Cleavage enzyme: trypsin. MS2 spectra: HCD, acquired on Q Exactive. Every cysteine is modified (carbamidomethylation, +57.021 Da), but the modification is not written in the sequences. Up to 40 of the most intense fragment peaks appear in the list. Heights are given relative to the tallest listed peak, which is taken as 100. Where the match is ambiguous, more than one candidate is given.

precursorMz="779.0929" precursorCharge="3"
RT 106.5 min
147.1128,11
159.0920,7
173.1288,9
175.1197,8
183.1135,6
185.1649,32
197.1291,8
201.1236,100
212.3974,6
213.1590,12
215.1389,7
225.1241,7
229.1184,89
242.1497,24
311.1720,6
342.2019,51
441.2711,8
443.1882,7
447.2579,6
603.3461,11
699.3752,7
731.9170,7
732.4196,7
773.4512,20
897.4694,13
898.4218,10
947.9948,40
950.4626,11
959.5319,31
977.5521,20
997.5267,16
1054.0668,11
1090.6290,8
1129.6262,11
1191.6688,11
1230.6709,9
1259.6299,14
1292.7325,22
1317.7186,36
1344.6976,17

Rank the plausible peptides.
DILVTSEDGITTITFNRPSKK [0.90]

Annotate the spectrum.
201.1236 = a2, 229.1184 = b2, 342.2019 = b3, 947.9948 = y17(2+), 185.1649 = int(LV-CO), 959.5319 = y8-H2O, 1292.7325 = y11, 977.5521 = y8, 997.5267 = y18(2+), 897.4694 = y16(2+), 213.1590 = int(LV), 1054.0668 = y19(2+), 1191.6688 = y10, 147.1128 = y1, 1090.6290 = y9, 197.1291 = int(IT-H2O), 441.2711 = b4, 732.4196 = y13(2+) isotope, 731.9170 = y13(2+), 215.1389 = int(IT)

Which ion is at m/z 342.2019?
m/z 342.2019, ion b3, the first 3 residues (DIL), charge 1+.